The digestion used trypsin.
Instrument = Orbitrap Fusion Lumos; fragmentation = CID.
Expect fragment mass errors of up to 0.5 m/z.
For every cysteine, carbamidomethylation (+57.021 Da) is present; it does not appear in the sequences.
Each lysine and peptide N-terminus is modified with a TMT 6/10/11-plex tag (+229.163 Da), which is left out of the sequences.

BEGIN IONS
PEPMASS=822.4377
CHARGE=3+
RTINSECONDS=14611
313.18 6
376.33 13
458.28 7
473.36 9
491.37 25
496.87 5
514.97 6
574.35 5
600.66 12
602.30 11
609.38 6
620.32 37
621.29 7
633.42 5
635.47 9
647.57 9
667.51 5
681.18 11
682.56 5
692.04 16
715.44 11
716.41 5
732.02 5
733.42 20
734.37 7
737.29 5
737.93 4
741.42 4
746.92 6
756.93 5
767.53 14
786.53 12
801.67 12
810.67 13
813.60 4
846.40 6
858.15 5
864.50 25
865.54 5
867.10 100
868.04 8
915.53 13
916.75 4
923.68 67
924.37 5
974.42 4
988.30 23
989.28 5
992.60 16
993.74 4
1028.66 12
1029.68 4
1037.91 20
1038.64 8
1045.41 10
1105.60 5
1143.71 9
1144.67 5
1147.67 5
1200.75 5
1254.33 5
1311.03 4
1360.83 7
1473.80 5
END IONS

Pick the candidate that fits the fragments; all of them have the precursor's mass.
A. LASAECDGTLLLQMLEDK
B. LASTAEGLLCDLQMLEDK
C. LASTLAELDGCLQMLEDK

LASTLAELDGCLQMLEDK (C).

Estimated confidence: very high
Annotated peaks:
376.33: y1
491.37: y2
620.32: y3
733.42: y4
864.50: y5
992.60: y6
496.87: y6^2
1105.60: y7
633.42: y8^2
602.30: b4
715.44: b5
786.53: b6
915.53: b7
1028.66: b8
1143.71: b9
1200.75: b10
1360.83: b11
681.18: b11^2
1473.80: b12
801.67: b13^2
867.10: b14^2
923.68: b15^2
988.30: b16^2
1045.41: b17^2
846.40: y5-H2O
858.15: b14-H2O^2
473.36: a3 or y2-H2O
621.29: y3 isotope
734.37: y4 isotope
865.54: y5 isotope
993.74: y6 isotope
1029.68: b8 isotope
1144.67: b9 isotope